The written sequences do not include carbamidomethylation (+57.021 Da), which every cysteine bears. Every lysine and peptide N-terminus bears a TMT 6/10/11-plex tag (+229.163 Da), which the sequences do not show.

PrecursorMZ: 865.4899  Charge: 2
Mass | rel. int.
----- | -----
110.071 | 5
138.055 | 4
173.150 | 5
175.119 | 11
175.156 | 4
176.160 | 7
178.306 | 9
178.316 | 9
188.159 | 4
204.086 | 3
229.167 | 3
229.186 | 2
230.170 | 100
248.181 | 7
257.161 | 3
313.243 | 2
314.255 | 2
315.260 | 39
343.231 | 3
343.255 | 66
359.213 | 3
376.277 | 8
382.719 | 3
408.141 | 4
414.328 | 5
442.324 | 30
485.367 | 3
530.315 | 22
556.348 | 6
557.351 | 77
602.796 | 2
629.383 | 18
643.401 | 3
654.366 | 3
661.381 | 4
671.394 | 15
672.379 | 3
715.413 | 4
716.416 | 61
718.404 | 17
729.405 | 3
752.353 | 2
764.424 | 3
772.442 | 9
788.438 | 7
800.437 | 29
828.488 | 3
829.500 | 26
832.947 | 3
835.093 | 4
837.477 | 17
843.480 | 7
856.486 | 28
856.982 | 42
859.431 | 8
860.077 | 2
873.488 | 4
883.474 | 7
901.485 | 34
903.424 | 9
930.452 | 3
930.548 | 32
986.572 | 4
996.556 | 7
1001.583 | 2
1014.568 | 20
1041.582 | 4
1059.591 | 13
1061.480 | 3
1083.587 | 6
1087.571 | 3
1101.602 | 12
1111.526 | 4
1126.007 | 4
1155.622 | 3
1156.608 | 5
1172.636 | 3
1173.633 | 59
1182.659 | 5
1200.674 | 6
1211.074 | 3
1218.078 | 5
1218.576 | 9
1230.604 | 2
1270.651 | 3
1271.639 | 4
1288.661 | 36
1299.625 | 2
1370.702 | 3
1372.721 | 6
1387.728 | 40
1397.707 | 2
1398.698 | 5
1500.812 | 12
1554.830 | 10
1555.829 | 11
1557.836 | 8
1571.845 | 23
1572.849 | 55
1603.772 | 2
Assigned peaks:
* 376.277 = y1
* 530.315 = y3
* 629.383 = y4
* 716.416 = y5
* 829.500 = y6
* 930.548 = y7
* 1059.591 = y8
* 1173.633 = y9
* 1288.661 = y10
* 1387.728 = y11
* 343.255 = b1
* 442.324 = b2
* 557.351 = b3
* 671.394 = b4
* 800.437 = b5
* 901.485 = b6
* 1014.568 = b7
* 1101.602 = b8
* 1200.674 = b9
* 1041.582 = y8-H2O
* 1155.622 = y9-H2O
* 1156.608 = y9-NH3
* 1270.651 = y10-H2O
* 1271.639 = y10-NH3
* 1370.702 = y11-NH3
* 654.366 = b4-NH3
* 883.474 = b6-H2O
* 996.556 = b7-H2O
* 1083.587 = b8-H2O
* 1182.659 = b9-H2O
* 315.260 = a1
* 414.328 = a2
* 643.401 = a4
* 772.442 = a5
* 873.488 = a6
* 986.572 = a7
* 856.486 = precursor-H2O++
* 856.982 = precursor-NH3++
* 230.170 = cleaved tag
Match: IVDNETISVD(-h2o)GK - very likely, 90%
Molecular formula: C70[13C]8H130N16[15N]2O25 | Precursor error: -0.6 ppm | Explained intensity: 70% | Bond coverage: 10 of 11 | Neutral mass: 1728.965 Da | Order not fixed by the main ion series: D10-G11

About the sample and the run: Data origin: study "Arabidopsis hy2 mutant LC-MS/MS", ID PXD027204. The material is from Arabidopsis thaliana. Experimental condition: strain: Col-4; material: seedlings; genotype: wild type; medium: half-strength Murashige and Skoog, 1% sucrose, agar; fraction: 5. Protease: trypsin. Fragment spectra were generated by HCD and measured on Orbitrap Fusion Lumos.